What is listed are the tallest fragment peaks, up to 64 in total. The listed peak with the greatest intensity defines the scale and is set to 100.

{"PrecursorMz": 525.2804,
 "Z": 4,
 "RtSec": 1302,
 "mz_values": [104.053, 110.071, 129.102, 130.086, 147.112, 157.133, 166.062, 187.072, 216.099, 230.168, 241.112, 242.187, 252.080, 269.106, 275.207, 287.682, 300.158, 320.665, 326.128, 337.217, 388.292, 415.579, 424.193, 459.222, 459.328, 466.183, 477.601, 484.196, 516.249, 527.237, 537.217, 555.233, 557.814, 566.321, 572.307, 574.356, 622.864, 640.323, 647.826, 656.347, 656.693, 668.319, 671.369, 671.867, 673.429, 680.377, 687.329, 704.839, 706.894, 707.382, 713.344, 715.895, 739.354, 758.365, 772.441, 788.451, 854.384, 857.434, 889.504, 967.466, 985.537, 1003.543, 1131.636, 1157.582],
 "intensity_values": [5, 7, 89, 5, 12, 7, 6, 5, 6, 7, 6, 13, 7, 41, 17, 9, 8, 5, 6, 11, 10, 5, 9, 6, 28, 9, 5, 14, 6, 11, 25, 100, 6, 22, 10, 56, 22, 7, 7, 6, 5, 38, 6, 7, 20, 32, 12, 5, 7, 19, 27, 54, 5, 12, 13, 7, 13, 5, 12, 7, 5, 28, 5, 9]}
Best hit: MHGGTALADLKNTDVDALKK
Assignment confidence: 99%
Close rivals: none
Matched intensity: 86%; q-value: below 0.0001; Protein: Formate--tetrahydrofolate ligase (fhs, B2UN63); Residues: 338-357; Organism: Akkermansia muciniphila; Neutral mass: 2097.092 Da; Residues whose order the peaks leave open: M1-H2, G4-T5
Peak annotations:
147.112 → y1
275.207 → y2
388.292 → y3
459.328 → y4
230.168 → y4++
574.356 → y5
287.682 → y5++
673.429 → y6
337.217 → y6++
788.451 → y7
889.504 → y8
1003.543 → y9
1131.636 → y10
566.321 → y10++
622.864 → y11++
415.579 → y11+++
680.377 → y12++
715.895 → y13++
477.601 → y13+++
772.441 → y14++
269.106 → b2
326.128 → b3
484.196 → b5
555.233 → b6
668.319 → b7
739.354 → b8
854.384 → b9
967.466 → b10
713.344 → b14++
129.102 → y1-H2O
130.086 → y1-NH3
985.537 → y9-H2O
557.814 → y10-NH3++
671.369 → y12-H2O++
671.867 → y12-NH3++
706.894 → y13-H2O++
707.382 → y13-NH3++
466.183 → b5-H2O
241.112 → a2
527.237 → a6
640.323 → a7
187.072 → internal-AD
216.099 → internal-NT
242.187 → internal-LK
300.158 → internal-LAD
459.222 → internal-KNTD
104.053 → imm(M)
110.071 → imm(H)

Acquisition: Taxonomy: Akkermansia muciniphila ATCC BAA-835. The sample: strain: MucT (ATCC BAA-835); material: cells; medium: basal medium; treatment: vehicle control; time: 21 h. The digest was prepared with trypsin. Acquisition: HCD on Orbitrap Exploris 480.